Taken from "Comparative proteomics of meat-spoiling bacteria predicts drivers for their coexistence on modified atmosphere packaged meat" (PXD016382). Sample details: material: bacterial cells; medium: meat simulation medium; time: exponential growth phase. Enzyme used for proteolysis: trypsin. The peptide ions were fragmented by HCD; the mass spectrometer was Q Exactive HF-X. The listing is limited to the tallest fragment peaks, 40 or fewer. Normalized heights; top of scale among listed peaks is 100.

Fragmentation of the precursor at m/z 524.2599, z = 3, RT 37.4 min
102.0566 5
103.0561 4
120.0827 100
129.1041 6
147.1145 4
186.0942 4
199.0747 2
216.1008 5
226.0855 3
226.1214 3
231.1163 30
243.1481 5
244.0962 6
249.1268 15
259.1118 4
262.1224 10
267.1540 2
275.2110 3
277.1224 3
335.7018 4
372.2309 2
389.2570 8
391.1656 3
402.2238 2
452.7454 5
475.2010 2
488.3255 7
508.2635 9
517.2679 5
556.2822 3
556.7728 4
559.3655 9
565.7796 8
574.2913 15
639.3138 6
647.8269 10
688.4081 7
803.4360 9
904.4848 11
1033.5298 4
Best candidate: EFFNETDEAVNKK (very high, 99%)
Modified residues: none
Elemental formula: C69H103N17O25
Monoisotopic mass: 1569.7311 Da
Mass error: +17.0 ppm
Share of listed intensity explained: 85%
Cleavages seen: 11 of 12
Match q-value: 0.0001
Protein: Triosephosphate isomerase (tpiA, A0A1D2K0X9)
Protein positions: 100-112
Observed mass: 1569.758 Da
Peak annotations: 120.08 (Imm-F); 574.29 (y10 2+); 249.13 (a2); 904.48 (y8); 262.12 (internal-FN); 647.83 (y11 2+); 803.44 (y7); 508.26 (y9-H2O 2+); 559.37 (y5); 565.78 (y10-NH3 2+); 389.26 (y3); 688.41 (y6); 488.33 (y4); 244.10 (internal-NE); 129.10 (y1-H2O); 639.31 (y11-NH3 2+); 216.10 (internal-NE-CO); 452.75 (y8 2+); 517.27 (y9 2+); 102.06 (a1); 243.15 (internal-NK); 335.70 (y6-H2O 2+); 259.11 (b2-H2O); 147.11 (y1); 1033.53 (y9); 226.09 (internal-NE-H2O); 277.12 (b2); 391.17 (internal-FNE); 275.21 (y2); 372.23 (y3-NH3); 402.22 (y7 2+)